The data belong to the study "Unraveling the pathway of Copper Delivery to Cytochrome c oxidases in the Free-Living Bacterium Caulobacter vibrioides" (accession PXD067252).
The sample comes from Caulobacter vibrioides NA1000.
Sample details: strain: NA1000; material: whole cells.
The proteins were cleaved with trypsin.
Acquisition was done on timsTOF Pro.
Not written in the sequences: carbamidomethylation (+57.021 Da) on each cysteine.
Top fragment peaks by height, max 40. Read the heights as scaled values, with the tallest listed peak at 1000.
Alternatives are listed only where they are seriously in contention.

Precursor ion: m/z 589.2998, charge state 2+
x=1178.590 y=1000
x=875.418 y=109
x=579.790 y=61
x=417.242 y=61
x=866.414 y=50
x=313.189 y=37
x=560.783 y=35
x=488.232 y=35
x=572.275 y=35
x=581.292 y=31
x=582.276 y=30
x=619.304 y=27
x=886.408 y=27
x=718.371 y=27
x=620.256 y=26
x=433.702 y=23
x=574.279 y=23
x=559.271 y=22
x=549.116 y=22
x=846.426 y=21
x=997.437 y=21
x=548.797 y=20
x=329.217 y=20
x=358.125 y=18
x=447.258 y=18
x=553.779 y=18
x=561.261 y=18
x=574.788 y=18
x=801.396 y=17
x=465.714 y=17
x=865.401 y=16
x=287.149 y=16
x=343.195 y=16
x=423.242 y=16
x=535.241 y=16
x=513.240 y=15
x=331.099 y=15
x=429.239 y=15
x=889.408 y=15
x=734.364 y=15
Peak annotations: y5 447.258, y8 +AEA 718.371, y9 +M[Oxidation] 865.401, y11²⁺ +LQ 553.779, b3 +ALQ 313.189, b9 889.408, y5-H2O 429.239, y10-H2O²⁺ 488.232, b5-H2O 513.240
Best candidate: ALQM[Oxidation]AEAASAAK
Estimated confidence: 90%
Other contenders: none found
Elemental formula: C48H84N14O18S; Mass error: +3.5 ppm; Share of listed intensity explained: 10%; Bonds covered: 5 of 11; Protein: histidine kinase (CCNA_02587, A0A0H3CAX2); Position in protein: 223-234; Species: Caulobacter vibrioides; Order not fixed by the main ion series: L2-Q3, A5-A7, A8-S9, A10-K12